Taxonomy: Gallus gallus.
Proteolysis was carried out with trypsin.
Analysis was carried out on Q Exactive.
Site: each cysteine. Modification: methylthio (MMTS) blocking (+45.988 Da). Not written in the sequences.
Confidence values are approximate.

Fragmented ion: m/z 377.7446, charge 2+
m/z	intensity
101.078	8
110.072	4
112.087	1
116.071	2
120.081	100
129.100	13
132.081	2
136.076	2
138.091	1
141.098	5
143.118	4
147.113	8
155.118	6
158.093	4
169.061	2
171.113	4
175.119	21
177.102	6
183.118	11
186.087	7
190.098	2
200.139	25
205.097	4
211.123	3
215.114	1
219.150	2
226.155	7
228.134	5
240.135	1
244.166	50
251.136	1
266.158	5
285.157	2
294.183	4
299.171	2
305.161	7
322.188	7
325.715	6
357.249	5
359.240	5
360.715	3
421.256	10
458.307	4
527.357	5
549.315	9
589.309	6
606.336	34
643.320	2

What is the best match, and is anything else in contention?
NLAVIPK
Estimated confidence: 98%

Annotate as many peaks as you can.
- y1, 147.113
- a2, 200.139
- y2-H2O, 226.155
- b2, 228.134
- y2, 244.166
- b3, 299.171
- y3, 357.249
- y5, 527.357

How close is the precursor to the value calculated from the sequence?
Error in ppm: -0.3 (calculated m/z 377.7447).

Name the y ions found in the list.
y1, y2, y3 and y5.